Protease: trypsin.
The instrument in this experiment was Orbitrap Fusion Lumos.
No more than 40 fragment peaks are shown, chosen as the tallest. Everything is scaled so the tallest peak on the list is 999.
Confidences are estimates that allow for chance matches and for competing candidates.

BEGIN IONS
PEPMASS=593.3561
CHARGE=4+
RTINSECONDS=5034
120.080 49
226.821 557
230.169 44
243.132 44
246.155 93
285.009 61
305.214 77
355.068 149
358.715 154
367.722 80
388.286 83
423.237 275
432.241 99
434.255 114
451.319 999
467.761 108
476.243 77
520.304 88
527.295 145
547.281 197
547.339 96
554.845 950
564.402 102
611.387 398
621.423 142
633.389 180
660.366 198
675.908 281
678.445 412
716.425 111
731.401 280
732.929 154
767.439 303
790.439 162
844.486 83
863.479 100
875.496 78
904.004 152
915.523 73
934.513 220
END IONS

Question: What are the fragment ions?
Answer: 451.319 y1, 564.402 y2, 621.423 y3, 678.445 y4, 434.255 b1, 547.339 b2, 554.845 b4^2, 611.387 b5^2, 675.908 b6^2, 732.929 b7^2, 790.439 b8^2, 875.496 b10^2, 904.004 b11^2, 243.132 int(LE), 305.214 whole tag

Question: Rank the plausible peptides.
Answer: [TMTpro]-ELEK[TMTpro]LENS[Formyl]LGGIK[TMTpro] 90%

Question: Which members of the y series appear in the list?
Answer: y1, y2, y3 and y4.

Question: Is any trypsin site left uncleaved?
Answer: Missed cleavages: 1; C-terminal to K4.

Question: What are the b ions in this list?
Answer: b1, b2, b4, b5, b6, b7, b8, b10 and b11.